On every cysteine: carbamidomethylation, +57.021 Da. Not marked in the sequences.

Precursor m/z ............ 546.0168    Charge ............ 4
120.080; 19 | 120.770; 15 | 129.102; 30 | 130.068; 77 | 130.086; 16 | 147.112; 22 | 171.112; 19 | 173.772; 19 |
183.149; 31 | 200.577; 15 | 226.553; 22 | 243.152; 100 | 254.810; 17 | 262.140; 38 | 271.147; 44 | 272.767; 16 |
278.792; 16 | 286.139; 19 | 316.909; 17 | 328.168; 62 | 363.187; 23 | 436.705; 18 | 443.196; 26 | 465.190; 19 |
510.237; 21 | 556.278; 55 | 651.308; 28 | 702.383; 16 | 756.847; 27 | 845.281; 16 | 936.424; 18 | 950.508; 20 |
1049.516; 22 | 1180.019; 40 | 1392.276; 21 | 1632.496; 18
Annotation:
  147.11 y(1) +K
  262.14 y(2) +D
  363.19 y(3) +T
  936.42 y(8)
  1049.52 y(9) +L
  756.85 y(14)²⁺
  271.15 b(2) +[Delta:H(2)C(2)]-IM
  328.17 b(3) +G
  556.28 b(5) +LD
  129.10 y(1)-H2O
  130.09 y(1)-NH3
  243.15 a(2)
  171.11 internal-GL
  286.14 internal-GLD
  120.08 immonium F
Potential peptides:
1. [Delta:H(2)C(2)]-IMGLDLPDGGHLTHGFMTDK | about even

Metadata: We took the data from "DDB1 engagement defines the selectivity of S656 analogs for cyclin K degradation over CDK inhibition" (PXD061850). Source species: Homo sapiens. Conditions of this sample: strain: OCI-AML5; material: cells. Proteins were digested with trypsin. Mass spectrometer Q Exactive HF, fragmentation HCD.